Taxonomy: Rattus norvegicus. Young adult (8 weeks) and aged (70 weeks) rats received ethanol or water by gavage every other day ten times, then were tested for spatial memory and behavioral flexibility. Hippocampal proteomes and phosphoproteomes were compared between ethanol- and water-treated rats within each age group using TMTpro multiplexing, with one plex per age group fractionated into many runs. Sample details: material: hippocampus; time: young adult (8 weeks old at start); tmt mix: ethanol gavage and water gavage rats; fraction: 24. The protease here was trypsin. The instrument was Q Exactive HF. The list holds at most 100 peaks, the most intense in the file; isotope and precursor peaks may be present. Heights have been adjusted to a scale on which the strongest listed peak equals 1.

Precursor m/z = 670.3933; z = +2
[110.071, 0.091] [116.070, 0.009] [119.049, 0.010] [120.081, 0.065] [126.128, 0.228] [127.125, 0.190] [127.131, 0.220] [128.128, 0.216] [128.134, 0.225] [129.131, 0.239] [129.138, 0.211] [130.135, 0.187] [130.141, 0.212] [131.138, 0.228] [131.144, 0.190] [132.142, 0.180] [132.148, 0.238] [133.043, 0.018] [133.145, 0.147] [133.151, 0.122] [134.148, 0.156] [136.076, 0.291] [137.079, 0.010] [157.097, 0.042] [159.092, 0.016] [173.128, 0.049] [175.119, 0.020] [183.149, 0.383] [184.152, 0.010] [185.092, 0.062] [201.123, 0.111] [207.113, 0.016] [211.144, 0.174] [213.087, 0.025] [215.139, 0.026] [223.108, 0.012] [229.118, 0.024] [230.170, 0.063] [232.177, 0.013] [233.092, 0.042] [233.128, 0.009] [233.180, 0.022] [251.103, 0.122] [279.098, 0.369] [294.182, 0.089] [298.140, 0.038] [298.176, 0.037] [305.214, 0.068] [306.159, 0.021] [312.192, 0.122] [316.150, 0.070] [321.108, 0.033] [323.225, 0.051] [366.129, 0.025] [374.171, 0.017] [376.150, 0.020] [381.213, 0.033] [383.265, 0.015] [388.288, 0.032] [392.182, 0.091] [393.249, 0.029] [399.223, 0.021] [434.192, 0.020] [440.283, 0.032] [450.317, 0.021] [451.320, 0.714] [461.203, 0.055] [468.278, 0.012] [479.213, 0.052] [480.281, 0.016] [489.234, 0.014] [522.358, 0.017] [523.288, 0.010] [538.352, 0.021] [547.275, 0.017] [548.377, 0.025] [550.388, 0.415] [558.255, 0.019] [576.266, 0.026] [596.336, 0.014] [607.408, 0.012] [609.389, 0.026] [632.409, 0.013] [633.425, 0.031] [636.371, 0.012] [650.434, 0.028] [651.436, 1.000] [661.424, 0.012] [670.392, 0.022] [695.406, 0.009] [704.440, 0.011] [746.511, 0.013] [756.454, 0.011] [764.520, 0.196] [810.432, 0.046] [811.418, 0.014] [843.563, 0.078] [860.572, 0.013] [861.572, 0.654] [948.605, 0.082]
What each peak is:
451.32	y1 +K(tmtpro)
550.39	y2 +V
651.44	y3 +T
764.52	y4 +I
861.57	y5 +P
948.61	y6 +S
279.10	b2 +YD
392.18	b3 +L
479.21	b4 +S
576.27	b5 +P
633.43	y3-H2O
746.51	y4-H2O
843.56	y5-H2O
374.17	b3-H2O
461.20	b4-H2O
558.26	b5-H2O
251.10	a2
670.39	p^2
157.10	int SP-CO
173.13	int LS-CO
183.15	int PI-CO
185.09	int SP
201.12	int LS
211.14	int PI
215.14	int IT
229.12	int DL
294.18	int PIT-H2O
298.14	int DLS-H2O
298.18	int LSP
312.19	int PIT
316.15	int DLS
399.22	int SPIT
136.08	immonium Y
305.21	cleaved tag
126.13	tag reporter
127.13	tag reporter
127.13	tag reporter
128.13	tag reporter
128.13	tag reporter
129.13	tag reporter
129.14	tag reporter
130.14	tag reporter
130.14	tag reporter
131.14	tag reporter
131.14	tag reporter
132.14	tag reporter
132.15	tag reporter
133.15	tag reporter
133.15	tag reporter
134.15	tag reporter
137.08	immonium Y M+1
184.15	int PI-CO M+1
Rank 1: YDLSPITVK(tmtpro)
Confidence in the match: 99%
Modified residues: a TMTpro tag on K9
Intensity explained: 89%
Bond coverage: 7 of 8
Precursor neutral mass: 1338.772 Da
Order not shown by the fragments: Y1-D2